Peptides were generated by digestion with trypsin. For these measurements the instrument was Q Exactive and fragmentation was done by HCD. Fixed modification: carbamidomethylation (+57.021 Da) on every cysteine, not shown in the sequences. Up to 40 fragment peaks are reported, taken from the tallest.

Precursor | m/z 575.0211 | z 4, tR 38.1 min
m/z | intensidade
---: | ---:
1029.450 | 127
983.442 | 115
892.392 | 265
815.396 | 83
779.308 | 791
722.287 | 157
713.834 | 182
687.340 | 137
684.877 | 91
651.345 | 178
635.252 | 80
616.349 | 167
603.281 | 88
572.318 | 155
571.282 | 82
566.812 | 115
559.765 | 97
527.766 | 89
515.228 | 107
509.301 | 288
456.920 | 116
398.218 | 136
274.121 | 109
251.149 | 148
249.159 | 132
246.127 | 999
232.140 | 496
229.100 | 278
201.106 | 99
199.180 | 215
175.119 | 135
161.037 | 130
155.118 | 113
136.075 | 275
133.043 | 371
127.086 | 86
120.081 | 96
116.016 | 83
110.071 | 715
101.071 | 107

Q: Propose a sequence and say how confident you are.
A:
#1 CLNNQQLHFLHIGSCQDGR	very strong, 99%

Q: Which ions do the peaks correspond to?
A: 101.071 -> imm Q, 110.071 -> imm H, 120.081 -> imm F, 133.043 -> a_1, 175.119 -> y_1, 232.140 -> y_2, 246.127 -> a_2, 251.149 -> int(LH), 274.121 -> b_2, 398.218 -> int(LHF), 515.228 -> y_9++, 635.252 -> y_5, 713.834 -> y_12++, 722.287 -> y_6, 779.308 -> y_7, 892.392 -> y_8, 1029.450 -> y_9

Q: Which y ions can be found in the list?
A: y1, y2, y5, y6, y7, y8, y9 and y12.